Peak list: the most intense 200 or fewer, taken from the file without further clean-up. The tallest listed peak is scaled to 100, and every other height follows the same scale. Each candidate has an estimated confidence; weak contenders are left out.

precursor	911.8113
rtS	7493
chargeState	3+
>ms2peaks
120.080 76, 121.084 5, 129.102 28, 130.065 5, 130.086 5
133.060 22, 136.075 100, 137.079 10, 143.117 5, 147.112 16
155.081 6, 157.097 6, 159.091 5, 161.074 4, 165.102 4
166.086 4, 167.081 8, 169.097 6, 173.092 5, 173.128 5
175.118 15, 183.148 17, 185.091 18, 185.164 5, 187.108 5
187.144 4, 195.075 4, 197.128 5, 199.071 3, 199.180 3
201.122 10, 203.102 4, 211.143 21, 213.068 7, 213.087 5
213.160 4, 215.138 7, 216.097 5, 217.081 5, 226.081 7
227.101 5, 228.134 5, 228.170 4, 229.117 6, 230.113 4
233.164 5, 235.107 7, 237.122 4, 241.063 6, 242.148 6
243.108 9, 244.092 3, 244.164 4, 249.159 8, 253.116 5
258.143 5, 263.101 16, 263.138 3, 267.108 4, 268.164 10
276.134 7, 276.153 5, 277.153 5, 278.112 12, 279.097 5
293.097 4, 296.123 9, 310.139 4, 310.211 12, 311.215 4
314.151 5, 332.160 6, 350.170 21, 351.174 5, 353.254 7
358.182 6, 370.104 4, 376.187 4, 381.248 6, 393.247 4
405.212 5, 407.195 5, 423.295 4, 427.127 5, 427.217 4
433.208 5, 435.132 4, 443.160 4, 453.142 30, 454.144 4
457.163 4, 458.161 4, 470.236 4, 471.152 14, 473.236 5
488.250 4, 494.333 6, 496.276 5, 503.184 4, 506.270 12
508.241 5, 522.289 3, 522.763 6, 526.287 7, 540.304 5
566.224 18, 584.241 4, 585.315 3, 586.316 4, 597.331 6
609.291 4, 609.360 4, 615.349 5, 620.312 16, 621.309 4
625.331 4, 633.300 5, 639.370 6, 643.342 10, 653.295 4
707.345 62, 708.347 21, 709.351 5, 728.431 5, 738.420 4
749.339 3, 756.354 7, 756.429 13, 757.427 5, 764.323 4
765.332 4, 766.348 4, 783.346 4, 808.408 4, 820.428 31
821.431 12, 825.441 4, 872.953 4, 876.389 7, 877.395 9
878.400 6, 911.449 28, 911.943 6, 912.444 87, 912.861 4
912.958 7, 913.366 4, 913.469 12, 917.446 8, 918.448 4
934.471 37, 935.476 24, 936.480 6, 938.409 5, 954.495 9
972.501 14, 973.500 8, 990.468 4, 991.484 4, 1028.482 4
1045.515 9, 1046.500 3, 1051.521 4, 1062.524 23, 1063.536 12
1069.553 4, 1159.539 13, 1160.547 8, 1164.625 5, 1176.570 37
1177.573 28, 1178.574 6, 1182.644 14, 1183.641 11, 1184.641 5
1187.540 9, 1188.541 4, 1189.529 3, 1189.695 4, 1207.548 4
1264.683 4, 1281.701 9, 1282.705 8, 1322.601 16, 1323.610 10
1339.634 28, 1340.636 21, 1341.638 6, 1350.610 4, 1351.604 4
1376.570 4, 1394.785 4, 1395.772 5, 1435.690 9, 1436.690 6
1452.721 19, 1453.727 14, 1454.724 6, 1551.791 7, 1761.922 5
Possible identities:
1. FDLGPLLSEPLVLYNQNLSNRPSF, secure
Mods: none
Theoretical neutral mass: 2732.4174 Da
Error: -1.9 ppm
Intensity explained: 61%
Bonds covered: 20 of 23
From protein: Myozenin-1 (Myoz1, Q9JK37)
Residues: 242-265
Precursor neutral mass: 2732.412 Da
Peak assignments: 166.086 [y1] | 253.116 [y2] | 350.170 [y3] | 506.270 [y4] | 620.312 [y5] | 707.345 [y6] | 820.428 [y7] | 934.471 [y8] | 1062.524 [y9] | 1176.570 [y10] | 1339.634 [y11] | 1452.721 [y12] | 1551.791 [y13] | 1761.922 [y15] | 263.101 [b2] | 376.187 [b3] | 433.208 [b4] | 643.342 [b6] | 756.429 [b7] | 972.501 [b9] | 1069.553 [b10] | 1182.644 [b11] | 1281.701 [b12] | 1394.785 [b13] | 332.160 [y3-H2O] | 917.446 [y8-NH3] | 522.763 [y9-H2O^2+] | 1159.539 [y10-NH3] | 1322.601 [y11-NH3] | 1435.690 [y12-NH3] | 872.953 [y15-NH3^2+] | 625.331 [b6-H2O] | 738.420 [b7-H2O] | 825.441 [b8-H2O] | 954.495 [b9-H2O] | 1164.625 [b11-H2O] | 235.107 [a2] | 405.212 [a4] | 615.349 [a6] | 728.431 [a7] | 155.081 [int(GP)] | 157.097 [int(PS-CO)] | 167.081 [int(PS-H2O)] | 173.128 [int(LS-CO)] | 183.148 [int(PL-CO)] | 185.091 [int(PS)] | 185.164 [int(LV-CO)] | 199.071 [int(SE-H2O)] | 201.122 [int(LS)] | 211.143 [int(PL)] | 213.160 [int(LV)] | 217.081 [int(SE)] | 227.101 [int(EP)] | 228.134 [int(NL)] | 229.117 [int(DL)] | 243.108 [int(NQ)] | 249.159 [int(LY-CO)] | 268.164 [int(LGP)] | 277.153 [int(LY)] | 278.112 [int(YN)] | 310.211 [int(PLV)] | 358.182 [int(SNR)] | 381.248 [int(LGPL)] | 423.295 [int(PLVL)] | 427.217 [int(LSEP)] | 470.236 [int(NQNL)] | 540.304 [int(PLLSE)] | 120.080 [immonium F] | 136.075 [immonium Y] | 121.084 [immonium F M+1] | 137.079 [immonium Y M+1] | 311.215 [int(PLV) M+1] | 351.174 [y3 M+1] | 708.347 [y6 M+1] | 709.351 [y6 M+2] | 757.427 [b7 M+1] | 821.431 [y7 M+1] | 918.448 [y8-NH3 M+1] | 935.476 [y8 M+1] | 936.480 [y8 M+2] | 973.500 [b9 M+1] | 1063.536 [y9 M+1] | 1160.547 [y10-NH3 M+1] | 1177.573 [y10 M+1] | 1178.574 [y10 M+2] | 1183.641 [b11 M+1] | 1184.641 [b11 M+2] | 1282.705 [b12 M+1] | 1323.610 [y11-NH3 M+1] | 1340.636 [y11 M+1] | 1341.638 [y11 M+2] | 1436.690 [y12-NH3 M+1] | 1453.727 [y12 M+1] | 1454.724 [y12 M+2]

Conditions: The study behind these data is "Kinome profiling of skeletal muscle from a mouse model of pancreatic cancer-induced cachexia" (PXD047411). The sample analysed here came from Mus musculus. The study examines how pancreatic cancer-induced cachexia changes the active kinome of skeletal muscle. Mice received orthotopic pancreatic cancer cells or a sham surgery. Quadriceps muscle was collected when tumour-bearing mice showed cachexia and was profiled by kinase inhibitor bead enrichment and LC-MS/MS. The sample was digested using trypsin. Note that the data were acquired on Q Exactive HF with HCD fragmentation.